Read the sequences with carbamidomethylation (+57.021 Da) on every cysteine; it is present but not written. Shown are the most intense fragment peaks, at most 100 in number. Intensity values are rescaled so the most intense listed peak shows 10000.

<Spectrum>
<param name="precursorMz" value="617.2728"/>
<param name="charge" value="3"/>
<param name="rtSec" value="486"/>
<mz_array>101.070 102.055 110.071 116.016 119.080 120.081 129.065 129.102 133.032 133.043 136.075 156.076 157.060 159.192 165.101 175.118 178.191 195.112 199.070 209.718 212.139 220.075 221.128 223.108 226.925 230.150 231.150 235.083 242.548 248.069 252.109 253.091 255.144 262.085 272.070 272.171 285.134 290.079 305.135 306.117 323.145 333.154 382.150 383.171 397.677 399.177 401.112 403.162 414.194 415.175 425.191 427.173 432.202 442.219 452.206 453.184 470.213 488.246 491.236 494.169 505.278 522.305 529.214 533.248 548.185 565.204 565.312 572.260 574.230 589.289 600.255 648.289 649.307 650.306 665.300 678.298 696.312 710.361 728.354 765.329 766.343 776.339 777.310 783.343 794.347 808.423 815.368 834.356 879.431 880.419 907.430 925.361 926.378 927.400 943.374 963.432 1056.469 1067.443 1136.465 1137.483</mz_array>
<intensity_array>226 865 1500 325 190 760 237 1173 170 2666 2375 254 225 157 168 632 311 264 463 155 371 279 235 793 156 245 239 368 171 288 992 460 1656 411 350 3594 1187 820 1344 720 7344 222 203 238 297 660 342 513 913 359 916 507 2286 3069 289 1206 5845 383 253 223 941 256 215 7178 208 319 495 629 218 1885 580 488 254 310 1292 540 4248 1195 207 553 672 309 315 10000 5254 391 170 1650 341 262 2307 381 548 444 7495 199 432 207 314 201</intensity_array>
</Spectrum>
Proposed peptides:
  KTFQCELCSYTCPR, probability 99%
Formula: C77H120N22O25S3
Calculated mass: 1848.7957 Da
Precursor error: +0.5 ppm
Bond coverage: 11 of 13
Neutral mass: 1848.797 Da
Order not shown by the fragments: K1-T2, F3-Q4
Fragment assignments: 101.070 (Q immonium), 102.055 (E immonium), 120.081 (F immonium), 133.043 (C(cam) immonium), 136.075 (Y immonium), 175.118 (y1+), 212.139 (b2-H2O+), 220.075 (internal-CS-CO), 230.150 (b2+), 248.069 (internal-CS), 255.144 (y2-NH3+), 262.085 (internal-TC), 272.070 (internal-CE-H2O), 272.171 (y2+), 290.079 (internal-CE), 333.154 (b5++), 383.171 (y6-H2O++), 397.677 (b6++), 403.162 (internal-CEL), 414.194 (y3-H2O+), 415.175 (y3-NH3+), 432.202 (y3+), 488.246 (b4-NH3+), 505.278 (b4+), 533.248 (y4+), 565.204 (internal-FQCE), 648.289 (b5-NH3+), 665.300 (b5+), 678.298 (y5-H2O+), 696.312 (y5+), 765.329 (y6-H2O+), 776.339 (b6-H2O+), 777.310 (b6-NH3+), 783.343 (y6+), 794.347 (b6+), 879.431 (a7+), 907.430 (b7+), 925.361 (y7-H2O+), 943.374 (y7+), 1056.469 (y8+), 1137.483 (b9-NH3+)

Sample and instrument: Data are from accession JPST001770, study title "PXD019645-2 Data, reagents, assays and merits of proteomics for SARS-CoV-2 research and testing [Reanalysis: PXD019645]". Protein cleavage by trypsin. The instrument in this experiment was Orbitrap Fusion Lumos.